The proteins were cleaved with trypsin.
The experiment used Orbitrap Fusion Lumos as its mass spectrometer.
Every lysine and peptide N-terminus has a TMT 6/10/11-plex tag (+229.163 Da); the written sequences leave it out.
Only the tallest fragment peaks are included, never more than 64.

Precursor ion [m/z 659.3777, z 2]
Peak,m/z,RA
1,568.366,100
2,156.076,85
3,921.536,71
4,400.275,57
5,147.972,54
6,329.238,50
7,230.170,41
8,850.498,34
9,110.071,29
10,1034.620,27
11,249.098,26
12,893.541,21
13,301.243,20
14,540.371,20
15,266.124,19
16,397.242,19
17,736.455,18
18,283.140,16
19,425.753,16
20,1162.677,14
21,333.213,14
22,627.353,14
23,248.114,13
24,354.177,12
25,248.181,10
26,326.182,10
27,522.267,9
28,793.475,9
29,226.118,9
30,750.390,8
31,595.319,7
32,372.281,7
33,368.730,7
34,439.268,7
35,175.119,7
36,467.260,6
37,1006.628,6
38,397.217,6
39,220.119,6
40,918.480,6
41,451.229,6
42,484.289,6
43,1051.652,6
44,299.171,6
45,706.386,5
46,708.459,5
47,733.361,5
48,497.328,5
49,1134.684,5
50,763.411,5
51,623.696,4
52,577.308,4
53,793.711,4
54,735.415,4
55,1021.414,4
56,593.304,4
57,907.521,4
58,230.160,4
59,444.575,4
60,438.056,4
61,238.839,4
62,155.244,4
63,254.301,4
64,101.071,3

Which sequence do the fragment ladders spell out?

The precursor at m/z 659.3777, charge 2+, has a neutral mass of 1316.741 Da.

The y series goes from the C-terminus, and its starting value is water plus a proton (19.018):
y1 156.076: +137.058 = H
y3 397.217: +241.141 = perhaps L/I + Q (order unknown)
y? 750.390: +353.173 = residues left unassigned
y? 918.480: +168.090 = perhaps A + P (order unknown)
End of the y ladder to MH+: 399.27 = perhaps A + V, or G + L/I, after taking off the terminal +229.16 (order unknown)

From a start of one proton (1.007), the b ions read from the N-terminal end:
b1 329.238: +328.231 = V with the terminal +229.16
b2 400.275: +71.037 = A
b3 497.328: +97.053 = P
b4 568.366: +71.038 = A
b6 736.455: +168.089 = perhaps A + P (order unknown)
b7 793.475: +57.020 = G
b8 850.498: +57.023 = G
b9 921.536: +71.038 = A
b10 1034.620: +113.084 = L/I
b11 1162.677: +128.057 = Q
Step from the last b ion to MH+ less water: 137.06 = H

That gives VAPA(168.089 Da)GGALQH; these steps do not settle the rest. Leu and Ile weigh the same, so both are written L.

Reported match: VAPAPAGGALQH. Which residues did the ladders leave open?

PA weighs 168.090, for the gap of 168.089.
Total: 1316.740 Da calculated, 1316.741 Da from the precursor.

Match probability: 0.99
Fragment annotation: {"101.071": "Imm-Q", "110.071": "Imm-H", "156.076": "y1", "226.118": "int(PAG)", "230.170": "cleaved tag", "266.124": "y2-H2O", "283.140": "y6-NH3 2+", "299.171": "int(GGAL)", "301.243": "a1", "329.238": "b1", "354.177": "int(PAGGA)", "372.281": "a2", "397.217": "y3", "400.275": "b2", "451.229": "y4-NH3", "467.260": "int(PAGGAL)", "497.328": "b3", "540.371": "a4", "568.366": "b4", "708.459": "a6", "733.361": "y8-NH3", "736.455": "b6", "750.390": "y8", "793.475": "b7", "850.498": "b8", "893.541": "a9", "918.480": "y10", "921.536": "b9", "1006.628": "a10", "1034.620": "b10", "1134.684": "a11", "1162.677": "b11"}